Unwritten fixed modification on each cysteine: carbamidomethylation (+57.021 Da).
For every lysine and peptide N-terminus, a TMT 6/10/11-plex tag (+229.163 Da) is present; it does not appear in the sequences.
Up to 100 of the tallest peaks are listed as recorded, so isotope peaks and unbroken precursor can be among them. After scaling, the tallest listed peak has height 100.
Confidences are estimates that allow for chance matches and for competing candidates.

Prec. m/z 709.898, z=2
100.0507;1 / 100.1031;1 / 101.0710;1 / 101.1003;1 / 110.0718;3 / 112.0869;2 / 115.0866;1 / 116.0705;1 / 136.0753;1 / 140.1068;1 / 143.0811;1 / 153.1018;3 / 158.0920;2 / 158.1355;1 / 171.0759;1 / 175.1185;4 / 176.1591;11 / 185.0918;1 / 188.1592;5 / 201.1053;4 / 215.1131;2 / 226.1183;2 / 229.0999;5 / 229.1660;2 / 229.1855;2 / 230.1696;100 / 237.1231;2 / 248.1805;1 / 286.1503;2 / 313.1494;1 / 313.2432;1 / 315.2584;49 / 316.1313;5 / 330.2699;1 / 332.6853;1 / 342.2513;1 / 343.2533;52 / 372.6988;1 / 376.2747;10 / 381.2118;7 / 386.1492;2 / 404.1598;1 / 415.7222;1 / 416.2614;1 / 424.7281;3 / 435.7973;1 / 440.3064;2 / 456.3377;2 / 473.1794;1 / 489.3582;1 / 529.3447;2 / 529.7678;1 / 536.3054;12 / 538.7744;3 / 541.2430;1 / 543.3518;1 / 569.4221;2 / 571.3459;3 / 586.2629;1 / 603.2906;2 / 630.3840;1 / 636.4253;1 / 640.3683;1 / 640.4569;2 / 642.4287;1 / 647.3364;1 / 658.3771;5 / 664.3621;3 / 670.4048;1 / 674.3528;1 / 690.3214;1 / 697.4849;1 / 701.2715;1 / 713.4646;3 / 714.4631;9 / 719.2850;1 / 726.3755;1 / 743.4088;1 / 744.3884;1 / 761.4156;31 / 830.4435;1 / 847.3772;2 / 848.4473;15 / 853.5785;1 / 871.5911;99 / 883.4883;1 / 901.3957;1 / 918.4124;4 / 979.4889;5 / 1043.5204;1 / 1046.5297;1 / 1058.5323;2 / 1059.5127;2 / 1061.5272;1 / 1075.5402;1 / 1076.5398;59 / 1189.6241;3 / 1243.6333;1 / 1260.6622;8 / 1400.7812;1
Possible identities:
#1 IPMSPQCK (prob. 99%)
Mods: only the fixed ones
Neutral mass: 1417.781 Da
Residues whose order the peaks leave open: none
Assignments: 230.1696 [intact tag]; 1076.5398 [y7]; 343.2533 [b1]; 315.2584 [a1]; 761.4156 [y4]; 848.4473 [y5]; 536.3054 [y2]; 376.2747 [y1]; 381.2118 [y4 2+]; 229.0999 [internal PM]; 979.4889 [y6]; 316.1313 [internal PMS]; 658.3771 [b4]; 201.1053 [internal PM-CO]; 538.7744 [y7 2+]; 571.3459 [b3]; 664.3621 [y3]; 424.7281 [y5 2+]; 226.1183 [internal PQ]; 1058.5323 [y7-H2O]; 1059.5127 [y7-NH3]; 440.3064 [b2]; 386.1492 [internal PQC]; 647.3364 [y3-NH3]; 372.6988 [y4-NH3 2+]; 743.4088 [y4-H2O]; 543.3518 [a3]; 701.2715 [internal PMSPQC]; 630.3840 [a4]; 101.0710 [immonium Q]; 883.4883 [b6]; 185.0918 [internal SP]; 529.7678 [y7-H2O 2+]; 313.1494 [internal SPQ]; 415.7222 [y5-H2O 2+]; 1043.5204 [b7]; 541.2430 [internal PMSPQ]; 744.3884 [y4-NH3]; 830.4435 [y5-H2O]; 473.1794 [internal SPQC]; 640.3683 [b4-H2O]

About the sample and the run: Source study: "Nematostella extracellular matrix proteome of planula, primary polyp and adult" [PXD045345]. organism=Nematostella vectensis. Sample conditions: material: decellularized mesoglea (extracellular matrix). The sample was digested using trypsin. Which instrument? Q Exactive.